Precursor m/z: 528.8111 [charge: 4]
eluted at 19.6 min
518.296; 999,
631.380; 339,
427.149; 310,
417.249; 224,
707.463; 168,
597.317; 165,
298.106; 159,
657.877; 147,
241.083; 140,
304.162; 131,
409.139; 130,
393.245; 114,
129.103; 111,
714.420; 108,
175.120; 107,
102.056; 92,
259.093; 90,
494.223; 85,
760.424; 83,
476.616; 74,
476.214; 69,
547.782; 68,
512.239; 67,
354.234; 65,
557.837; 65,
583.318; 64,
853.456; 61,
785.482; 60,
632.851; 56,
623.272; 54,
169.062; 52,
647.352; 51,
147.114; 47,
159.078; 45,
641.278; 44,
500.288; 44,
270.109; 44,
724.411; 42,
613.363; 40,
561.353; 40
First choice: HLEELKGTGEVVLPVVHKK (prob. 60%)
Precursor neutral mass: 2111.215 Da
Marked peaks:
518.296; 999 (?),
631.380; 339 (?),
427.149; 310 (?),
417.249; 224 (?),
707.463; 168 (y6),
597.317; 165 (b11²⁺),
298.106; 159 (?),
657.877; 147 (?),
241.083; 140 (?),
304.162; 131 (?),
409.139; 130 (?),
393.245; 114 (?),
129.103; 111 (y1-H2O),
714.420; 108 (?),
175.120; 107 (?),
102.056; 92 (Imm-E),
259.093; 90 (?),
494.223; 85 (?),
760.424; 83 (?),
476.616; 74 (?),
476.214; 69 (?),
547.782; 68 (b10²⁺),
512.239; 67 (?),
354.234; 65 (y6²⁺),
557.837; 65 (?),
583.318; 64 (?),
853.456; 61 (?),
785.482; 60 (?),
632.851; 56 (?),
623.272; 54 (?),
169.062; 52 (?),
647.352; 51 (?),
147.114; 47 (y1),
159.078; 45 (?),
641.278; 44 (?),
500.288; 44 (?),
270.109; 44 (?),
724.411; 42 (?),
613.363; 40 (?),
561.353; 40 (?)

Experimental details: Sample details: material: cells; genotype: wild type; treatment: electron donor: methanol; dose: 20 mM; medium: sulfate basal medium with cobalt and vitamin B12; time: mid-exponential phase. Enzyme used for proteolysis: trypsin. The instrument in this experiment was Orbitrap Exploris 480; ions were fragmented by HCD.